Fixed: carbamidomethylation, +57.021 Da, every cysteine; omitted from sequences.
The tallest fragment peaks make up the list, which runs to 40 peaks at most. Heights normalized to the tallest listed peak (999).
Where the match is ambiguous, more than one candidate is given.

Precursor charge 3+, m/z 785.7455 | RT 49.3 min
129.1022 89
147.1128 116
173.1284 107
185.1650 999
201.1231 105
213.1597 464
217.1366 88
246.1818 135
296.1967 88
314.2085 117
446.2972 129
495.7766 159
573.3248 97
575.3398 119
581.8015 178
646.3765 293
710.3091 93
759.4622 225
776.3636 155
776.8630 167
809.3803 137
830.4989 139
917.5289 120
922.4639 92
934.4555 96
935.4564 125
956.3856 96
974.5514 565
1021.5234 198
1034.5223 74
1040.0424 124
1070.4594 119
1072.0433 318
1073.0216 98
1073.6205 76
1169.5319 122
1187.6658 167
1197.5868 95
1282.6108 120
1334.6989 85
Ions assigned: [(185.1650, "a2"), (974.5514, "y10"), (213.1597, "b2"), (1072.0433, "y21++"), (646.3765, "y6"), (759.4622, "y7"), (1021.5234, "b9"), (1187.6658, "y13"), (830.4989, "y8"), (246.1818, "y2"), (446.2972, "y4"), (1040.0424, "y21-CH4SO++"), (1282.6108, "b12"), (917.5289, "y9"), (575.3398, "y5"), (314.2085, "b3"), (147.1128, "y1"), (173.1284, "y3++"), (201.1231, "internal VT"), (922.4639, "b8"), (129.1022, "y1-H2O"), (296.1967, "b3-H2O"), (1334.6989, "y14"), (1073.6205, "y11")]
Best candidate: IVTVEEHNVM[+15.9949]GGVGSAIAETVVK (confidence 0.99)
Molecular formula: C101H171N27O35S
Precursor mass error: -0.2 ppm
Share of listed intensity explained: 72%
Bond coverage: 16 of 22
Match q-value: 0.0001
Stretches of unproven order: I1-V2, V4-N8

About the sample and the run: Experimental condition: organism: Metallosphaera javensis; material: whole cells; treatment: none (host monoculture). The peptides come from proteins digested with trypsin. These are HCD spectra acquired on Orbitrap Exploris 480.